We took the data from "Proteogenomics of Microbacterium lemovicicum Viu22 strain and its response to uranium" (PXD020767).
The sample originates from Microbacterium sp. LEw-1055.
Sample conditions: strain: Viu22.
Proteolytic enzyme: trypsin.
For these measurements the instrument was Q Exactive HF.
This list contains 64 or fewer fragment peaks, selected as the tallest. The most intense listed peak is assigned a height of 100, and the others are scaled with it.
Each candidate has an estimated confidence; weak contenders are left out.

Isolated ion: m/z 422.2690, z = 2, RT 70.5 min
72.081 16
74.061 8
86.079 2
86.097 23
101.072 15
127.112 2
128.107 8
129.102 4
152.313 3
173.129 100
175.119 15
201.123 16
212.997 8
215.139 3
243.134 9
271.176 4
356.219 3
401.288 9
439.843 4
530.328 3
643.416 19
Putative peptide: TVLELLR, probability 98%
PTMs: none | Monoisotopic mass: 842.5226 Da | Error: +1.1 ppm | Bond coverage: 4 of 6 | Neutral mass: 842.523 Da | Order not fixed by the main ion series: T1-V2
Explained peaks: 175.12 is y_1; 401.29 is y_3; 530.33 is y_4; 643.42 is y_5; 201.12 is b_2; 271.18 is y_2-NH3; 74.06 is a_1; 173.13 is a_2; 215.14 is int(LE-CO); 243.13 is int(LE); 356.22 is int(LEL); 72.08 is immonium V; 86.10 is immonium L/I